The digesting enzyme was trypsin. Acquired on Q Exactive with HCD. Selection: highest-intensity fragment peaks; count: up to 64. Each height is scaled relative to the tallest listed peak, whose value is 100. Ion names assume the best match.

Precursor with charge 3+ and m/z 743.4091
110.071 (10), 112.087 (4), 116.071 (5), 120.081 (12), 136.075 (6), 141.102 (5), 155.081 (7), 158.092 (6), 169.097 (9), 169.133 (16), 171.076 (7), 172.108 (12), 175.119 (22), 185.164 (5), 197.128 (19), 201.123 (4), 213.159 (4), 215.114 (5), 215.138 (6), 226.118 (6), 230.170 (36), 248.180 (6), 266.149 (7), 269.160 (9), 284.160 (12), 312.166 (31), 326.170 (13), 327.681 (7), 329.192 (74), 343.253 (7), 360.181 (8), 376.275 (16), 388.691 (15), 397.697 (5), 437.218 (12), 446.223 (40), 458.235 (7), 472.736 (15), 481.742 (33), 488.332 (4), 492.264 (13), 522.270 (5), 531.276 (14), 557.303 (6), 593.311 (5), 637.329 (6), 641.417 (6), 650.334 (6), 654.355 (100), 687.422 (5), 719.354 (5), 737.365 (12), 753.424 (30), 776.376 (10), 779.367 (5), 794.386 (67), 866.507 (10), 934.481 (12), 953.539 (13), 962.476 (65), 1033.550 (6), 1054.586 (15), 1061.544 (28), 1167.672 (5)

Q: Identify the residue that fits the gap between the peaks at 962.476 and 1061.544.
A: The residue matching the gap of 99.068 is valine (V), residue mass 99.068.

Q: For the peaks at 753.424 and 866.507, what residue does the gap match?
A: Subtraction gives 113.083, which matches the residue mass of leucine or isoleucine (L/I) (113.084).

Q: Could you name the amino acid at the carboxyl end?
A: Arginine, R.

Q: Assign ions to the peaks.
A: [(175.119, "y_1 +R"), (329.192, "y_3 +PG"), (458.235, "y_4 +E"), (557.303, "y_5 +V"), (654.355, "y_6 +P"), (327.681, "y_6^2+"), (753.424, "y_7 +V"), (866.507, "y_8 +L"), (953.539, "y_9 +S"), (1054.586, "y_10 +T"), (1167.672, "y_11 +L"), (492.264, "b_2 +(+229.16)-FD"), (593.311, "b_3 +T"), (650.334, "b_4 +G"), (737.365, "b_5 +S"), (794.386, "b_6 +G"), (962.476, "b_8 +PA"), (1061.544, "b_9 +V"), (158.092, "y_1-NH3"), (215.114, "y_2-NH3"), (312.166, "y_3-NH3"), (637.329, "y_6-NH3"), (719.354, "b_5-H2O"), (776.376, "b_6-H2O"), (934.481, "a_8"), (1033.550, "a_9"), (141.102, "internal PA-CO"), (155.081, "internal GP"), (169.097, "internal PA"), (169.133, "internal VP-CO"), (185.164, "internal VL-CO"), (197.128, "internal VP"), (201.123, "internal SL"), (213.159, "internal VL"), (215.138, "internal LT"), (226.118, "internal GPA"), (326.170, "internal PVE"), (112.087, "imm R-NH3"), (120.081, "imm F"), (230.170, "whole tag")]

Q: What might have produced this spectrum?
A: (+229.16)-FDTGSGPAVLTSLVPVEPGR
Conf.: 0.99

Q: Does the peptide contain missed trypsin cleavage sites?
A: No.

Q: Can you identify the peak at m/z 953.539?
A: The ion observed at m/z 953.539 is y_9. It represents the last 9 residues (SLVPVEPGR), charge 1+.